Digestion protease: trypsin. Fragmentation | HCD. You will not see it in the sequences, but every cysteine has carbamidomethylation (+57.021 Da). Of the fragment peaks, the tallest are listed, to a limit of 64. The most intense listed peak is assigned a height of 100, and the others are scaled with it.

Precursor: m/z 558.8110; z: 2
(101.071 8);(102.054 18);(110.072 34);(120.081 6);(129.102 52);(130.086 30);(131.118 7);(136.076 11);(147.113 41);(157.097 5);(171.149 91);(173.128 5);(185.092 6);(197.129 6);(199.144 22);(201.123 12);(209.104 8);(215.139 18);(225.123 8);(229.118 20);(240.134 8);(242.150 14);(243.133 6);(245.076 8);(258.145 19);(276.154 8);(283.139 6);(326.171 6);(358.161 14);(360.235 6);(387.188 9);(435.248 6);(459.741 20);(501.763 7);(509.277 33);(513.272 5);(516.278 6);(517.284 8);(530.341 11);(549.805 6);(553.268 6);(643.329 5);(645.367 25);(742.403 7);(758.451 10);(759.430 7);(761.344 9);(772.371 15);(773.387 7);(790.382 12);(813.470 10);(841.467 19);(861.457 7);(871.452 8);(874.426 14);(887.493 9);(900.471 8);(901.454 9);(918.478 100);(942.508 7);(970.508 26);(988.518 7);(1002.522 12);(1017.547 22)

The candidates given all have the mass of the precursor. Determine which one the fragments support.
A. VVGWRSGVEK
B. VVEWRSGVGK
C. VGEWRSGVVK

A, peptide VVGWRSGVEK. How many b and y ions does each candidate match? 11 for A, 7 for B and 7 for C.

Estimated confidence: 0.99
Fragment ions:
m/z 102.054: imm. E
m/z 129.102: y1-18
m/z 130.086: y1-17
m/z 147.113: y1
m/z 157.097: int VG
m/z 171.149: a2
m/z 199.144: b2
m/z 201.123: int VE-28
m/z 229.118: int VE
m/z 258.145: y2-18
m/z 276.154: y2
m/z 459.741: y8^2
m/z 509.277: y9^2
m/z 549.805: p-18^2
m/z 742.403: b7
m/z 813.470: a8
m/z 841.467: b8
m/z 861.457: y7
m/z 900.471: y8-18
m/z 901.454: y8-17
m/z 918.478: y8
m/z 970.508: b9
m/z 1017.547: y9